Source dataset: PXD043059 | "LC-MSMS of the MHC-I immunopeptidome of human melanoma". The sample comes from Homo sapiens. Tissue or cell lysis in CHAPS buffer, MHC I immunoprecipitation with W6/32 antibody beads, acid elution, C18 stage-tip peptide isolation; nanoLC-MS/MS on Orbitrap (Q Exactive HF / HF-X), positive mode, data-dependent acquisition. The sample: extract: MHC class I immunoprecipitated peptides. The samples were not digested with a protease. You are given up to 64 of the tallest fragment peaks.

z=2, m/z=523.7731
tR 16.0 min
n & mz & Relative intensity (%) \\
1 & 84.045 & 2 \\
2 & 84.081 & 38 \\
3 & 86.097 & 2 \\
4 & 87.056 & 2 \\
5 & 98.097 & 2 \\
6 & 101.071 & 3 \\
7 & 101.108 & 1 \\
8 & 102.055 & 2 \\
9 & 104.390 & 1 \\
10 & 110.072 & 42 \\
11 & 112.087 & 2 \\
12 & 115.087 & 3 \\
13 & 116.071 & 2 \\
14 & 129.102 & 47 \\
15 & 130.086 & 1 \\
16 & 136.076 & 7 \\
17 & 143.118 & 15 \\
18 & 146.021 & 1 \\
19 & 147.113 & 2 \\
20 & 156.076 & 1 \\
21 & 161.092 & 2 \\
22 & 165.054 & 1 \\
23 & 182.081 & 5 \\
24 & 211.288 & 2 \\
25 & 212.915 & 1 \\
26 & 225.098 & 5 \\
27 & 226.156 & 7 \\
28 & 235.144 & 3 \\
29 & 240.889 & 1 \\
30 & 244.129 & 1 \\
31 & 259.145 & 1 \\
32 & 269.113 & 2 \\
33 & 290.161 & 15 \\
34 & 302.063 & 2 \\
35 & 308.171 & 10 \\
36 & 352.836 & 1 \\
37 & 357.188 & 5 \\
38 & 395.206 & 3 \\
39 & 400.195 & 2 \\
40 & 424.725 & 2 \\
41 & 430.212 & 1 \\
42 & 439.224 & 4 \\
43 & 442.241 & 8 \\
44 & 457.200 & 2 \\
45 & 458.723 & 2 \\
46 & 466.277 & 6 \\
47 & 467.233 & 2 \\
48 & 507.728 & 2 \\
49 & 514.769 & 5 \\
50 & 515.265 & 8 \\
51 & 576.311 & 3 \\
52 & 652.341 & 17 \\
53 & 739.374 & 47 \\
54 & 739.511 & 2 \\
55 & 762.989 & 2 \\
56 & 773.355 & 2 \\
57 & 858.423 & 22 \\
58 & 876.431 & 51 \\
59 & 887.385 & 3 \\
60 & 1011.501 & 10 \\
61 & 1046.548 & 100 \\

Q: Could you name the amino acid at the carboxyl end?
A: That is tyrosine (Y).

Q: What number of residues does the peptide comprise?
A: 9 amino acid residues.

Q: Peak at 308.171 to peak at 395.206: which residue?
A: Difference 87.035, in line with serine (S) (residue mass 87.032).

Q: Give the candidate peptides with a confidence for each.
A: GIHSGEKRY (99%)

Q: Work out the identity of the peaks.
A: 84.045 immonium E-H2O; 84.081 immonium K-NH3; 86.097 immonium L/I; 101.108 immonium K; 102.055 immonium E; 110.072 immonium H; 112.087 immonium R-NH3; 136.076 immonium Y; 143.118 a2; 182.081 y1; 225.098 internal-HS; 290.161 b3-H2O; 308.171 b3; 395.206 b4; 424.725 b8-NH3++; 466.277 y3; 514.769 precursor-H2O++; 652.341 y5; 739.374 y6; 858.423 y7-H2O; 876.431 y7